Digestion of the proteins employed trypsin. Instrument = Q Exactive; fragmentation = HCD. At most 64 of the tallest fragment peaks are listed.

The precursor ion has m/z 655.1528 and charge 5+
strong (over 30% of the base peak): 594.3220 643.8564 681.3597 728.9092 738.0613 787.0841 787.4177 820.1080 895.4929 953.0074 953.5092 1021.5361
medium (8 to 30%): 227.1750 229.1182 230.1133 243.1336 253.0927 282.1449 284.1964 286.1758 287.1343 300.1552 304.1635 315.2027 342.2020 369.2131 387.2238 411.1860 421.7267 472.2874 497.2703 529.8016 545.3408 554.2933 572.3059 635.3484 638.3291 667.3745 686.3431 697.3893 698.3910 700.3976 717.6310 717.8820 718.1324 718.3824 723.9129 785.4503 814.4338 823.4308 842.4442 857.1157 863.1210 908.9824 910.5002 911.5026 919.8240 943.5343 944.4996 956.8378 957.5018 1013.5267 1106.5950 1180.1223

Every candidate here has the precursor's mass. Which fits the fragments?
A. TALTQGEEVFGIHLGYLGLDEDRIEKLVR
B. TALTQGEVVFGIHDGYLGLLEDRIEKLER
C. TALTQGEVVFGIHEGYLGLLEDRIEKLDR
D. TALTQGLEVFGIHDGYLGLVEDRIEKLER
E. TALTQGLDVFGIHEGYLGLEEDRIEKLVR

Pick D, TALTQGLEVFGIHDGYLGLVEDRIEKLER. Matching b and y ions: 4 for A, 9 for B, 9 for C, 24 for D and 10 for E.

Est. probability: 0.99
Identified fragments:
- 229.1182: int(EV)
- 230.1133: int(TQ)
- 243.1336: int(LE)
- 253.0927: int(HD)
- 282.1449: int(GLE-H2O)
- 284.1964: int(LGL)
- 286.1758: b3
- 287.1343: y2-NH3
- 300.1552: int(GLE)
- 304.1635: y2
- 342.2020: int(LEV)
- 369.2131: b4-H2O
- 387.2238: b4
- 472.2874: y7^2
- 497.2703: b5-H2O
- 529.8016: y8^2
- 545.3408: y4
- 554.2933: b6-H2O
- 572.3059: b6
- 594.3220: y9^2
- 635.3484: y10-NH3^2
- 643.8564: y10^2
- 667.3745: b7-H2O
- 681.3597: y17^3
- 700.3976: y11^2
- 728.9092: y12^2
- 738.0613: y19^3
- 785.4503: y13^2
- 787.0841: y20^3
- 787.4177: y20^3+i
- 814.4338: b8
- 820.1080: y21^3
- 863.1210: y22^3
- 895.4929: y15^2
- 919.8240: y24^3
- 944.4996: y16-NH3^2
- 953.0074: y16^2
- 953.5092: y16^2+i
- 1021.5361: y17^2
- 1106.5950: y19^2
- 1180.1223: y20^2